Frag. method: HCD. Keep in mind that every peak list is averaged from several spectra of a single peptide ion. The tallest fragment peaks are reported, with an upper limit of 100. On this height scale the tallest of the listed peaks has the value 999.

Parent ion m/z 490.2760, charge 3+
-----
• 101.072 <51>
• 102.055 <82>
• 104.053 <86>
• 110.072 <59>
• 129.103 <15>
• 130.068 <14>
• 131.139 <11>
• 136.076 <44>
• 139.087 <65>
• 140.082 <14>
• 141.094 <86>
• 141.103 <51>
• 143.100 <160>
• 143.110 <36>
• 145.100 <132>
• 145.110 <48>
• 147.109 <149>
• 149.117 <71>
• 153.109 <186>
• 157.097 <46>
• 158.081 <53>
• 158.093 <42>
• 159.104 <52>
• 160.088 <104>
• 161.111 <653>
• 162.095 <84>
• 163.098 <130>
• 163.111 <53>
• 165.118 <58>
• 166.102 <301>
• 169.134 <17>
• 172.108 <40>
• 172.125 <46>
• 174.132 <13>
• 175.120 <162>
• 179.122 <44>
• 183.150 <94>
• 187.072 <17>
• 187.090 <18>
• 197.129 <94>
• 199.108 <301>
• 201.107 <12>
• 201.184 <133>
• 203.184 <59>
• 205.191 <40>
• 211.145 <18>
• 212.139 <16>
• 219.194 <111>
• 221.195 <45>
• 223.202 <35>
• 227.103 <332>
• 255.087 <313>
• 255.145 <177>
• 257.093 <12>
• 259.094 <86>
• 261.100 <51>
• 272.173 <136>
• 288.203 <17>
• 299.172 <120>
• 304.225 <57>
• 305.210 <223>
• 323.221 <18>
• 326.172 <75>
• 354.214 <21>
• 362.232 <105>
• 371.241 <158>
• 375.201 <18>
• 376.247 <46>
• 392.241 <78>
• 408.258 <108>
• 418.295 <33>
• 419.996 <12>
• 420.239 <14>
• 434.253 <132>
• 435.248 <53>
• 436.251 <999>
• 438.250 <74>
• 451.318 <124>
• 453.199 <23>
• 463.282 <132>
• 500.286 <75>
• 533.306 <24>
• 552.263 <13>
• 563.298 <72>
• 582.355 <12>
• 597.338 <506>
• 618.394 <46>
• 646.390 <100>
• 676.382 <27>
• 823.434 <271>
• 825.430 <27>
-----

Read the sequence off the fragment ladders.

With a charge of 3+, the precursor at m/z 490.2760 amounts to 1467.806 Da as a neutral molecule.

y ladder, read from the C-terminal end, beginning with water plus a proton (19.018):
y1 175.120: +156.102 = R
y2 272.173: +97.053 = P
y3 371.241: +99.068 = V
y4 500.286: +129.045 = E
y5 597.338: +97.052 = P
y7 823.434: +226.096 = a gap consistent with E + P
From the final y ion to the whole peptide (MH+): 645.38 = a stretch of undetermined residues

The b series goes from the N-terminus, and its starting value is a proton (1.007):
b1 436.251: +435.244 = M with the terminal +304.21
b2 533.306: +97.055 = P
b3 646.390: +113.084 = L/I

The steps fix [iTRAQ8plex]-MPL[gap 226.096]PEVPR, where a mass stands for residues that they leave open. L is written for L/I.

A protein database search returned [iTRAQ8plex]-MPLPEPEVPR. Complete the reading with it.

226.096 Da is PE, whose residues add up to 226.095.
Calculated mass 1467.806 Da; observed 1467.806 Da.

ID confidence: 0.99
Peak labels: 436.251 = b1 | 597.338 = y5 | 823.434 = y7 | 305.210 = whole tag | 255.145 = y2-NH3 | 175.120 = y1 | 371.241 = y3 | 272.173 = y2 | 299.172 = y5 2+ | 408.258 = a1 | 646.390 = b3 | 104.053 = imm M | 102.055 = imm E | 500.286 = y4 | 326.172 = int PEV | 618.394 = a3 | 158.093 = y1-NH3 | 533.306 = b2 | 453.199 = int PEPE | 354.214 = y3-NH3 | 552.263 = int PEPEV